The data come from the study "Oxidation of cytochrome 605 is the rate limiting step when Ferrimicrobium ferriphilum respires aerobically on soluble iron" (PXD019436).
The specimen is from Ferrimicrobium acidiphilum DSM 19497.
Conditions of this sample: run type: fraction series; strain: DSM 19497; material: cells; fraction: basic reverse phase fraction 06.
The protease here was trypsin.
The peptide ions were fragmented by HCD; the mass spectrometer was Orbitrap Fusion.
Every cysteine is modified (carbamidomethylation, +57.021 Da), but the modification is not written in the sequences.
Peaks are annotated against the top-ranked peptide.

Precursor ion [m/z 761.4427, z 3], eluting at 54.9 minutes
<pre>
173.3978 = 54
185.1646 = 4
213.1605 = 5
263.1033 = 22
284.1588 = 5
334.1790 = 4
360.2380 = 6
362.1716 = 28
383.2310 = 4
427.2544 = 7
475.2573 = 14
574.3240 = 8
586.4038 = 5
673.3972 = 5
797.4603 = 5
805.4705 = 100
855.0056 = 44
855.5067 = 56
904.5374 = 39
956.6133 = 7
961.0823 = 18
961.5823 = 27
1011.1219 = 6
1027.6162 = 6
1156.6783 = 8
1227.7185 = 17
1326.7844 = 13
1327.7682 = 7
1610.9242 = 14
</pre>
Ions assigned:
y3	360.2380
y5	586.4038
y9	1027.6162
y10	1156.6783
y11	1227.7185
y12	1326.7844
y15++	805.4705
y16++	855.0056
y17++	904.5374
y18++	961.0823
b2	263.1033
b3	362.1716
b4	475.2573
b5	574.3240
b6	673.3972
a3	334.1790
int. VL-CO	185.1646
int. VL	213.1605
int. VVPS	383.2310
int. DVLV	427.2544
y16++ M+1	855.5067
y18++ M+1	961.5823
Candidates:
#1 FDVLVVPSVVAEAEQIILGKR - confident
PTMs: none | Molecular formula: C105H176N26O30 | Explained intensity: 82% | Bonds covered: 11 of 20 | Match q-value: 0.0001 | Organism: Ferrimicrobium acidiphilum | Measured neutral mass: 2281.306 Da